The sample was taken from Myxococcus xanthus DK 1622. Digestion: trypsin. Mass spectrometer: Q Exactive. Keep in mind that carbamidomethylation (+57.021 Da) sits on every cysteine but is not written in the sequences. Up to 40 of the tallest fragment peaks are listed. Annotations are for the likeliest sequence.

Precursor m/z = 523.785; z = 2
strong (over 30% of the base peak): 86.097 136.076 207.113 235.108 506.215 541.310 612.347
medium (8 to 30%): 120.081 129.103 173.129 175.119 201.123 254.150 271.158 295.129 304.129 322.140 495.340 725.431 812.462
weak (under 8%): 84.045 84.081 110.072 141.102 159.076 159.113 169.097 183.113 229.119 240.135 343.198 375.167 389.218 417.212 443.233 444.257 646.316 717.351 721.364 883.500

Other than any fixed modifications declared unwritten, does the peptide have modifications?
No.

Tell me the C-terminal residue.
Arginine (R)

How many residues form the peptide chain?
A total of 10 residues.

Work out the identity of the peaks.
| m/z | ion |
|---|---|
| 541.310 | y5 |
| 136.076 | Imm-Y |
| 207.113 | a2 |
| 86.097 | Imm-L/I |
| 612.347 | y6 |
| 235.108 | b2 |
| 812.462 | y8 |
| 271.158 | y5²⁺ |
| 304.129 | b3-H2O |
| 201.123 | int(SL) |
| 173.129 | int(SL-CO) |
| 175.119 | y1 |
| 322.140 | b3 |
| 725.431 | y7 |
| 169.097 | int(AP) |
| 444.257 | y4 |
| 883.500 | y9 |
| 343.198 | int(ASLA) |
| 159.076 | int(AS) |
| 417.212 | b4-H2O |
| 141.102 | int(AP-CO) |
| 183.113 | int(SL-H2O) |

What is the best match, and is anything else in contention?
YASLAPPATR
Confidence: 0.99

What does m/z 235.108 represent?
It is b2 at m/z 235.108: the first 2 residues (YA), charge 1+.

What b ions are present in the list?
b2 and b3.

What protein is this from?
Phosphoenolpyruvate carboxylase (ppc, Q1D3N4), residues 796 to 805.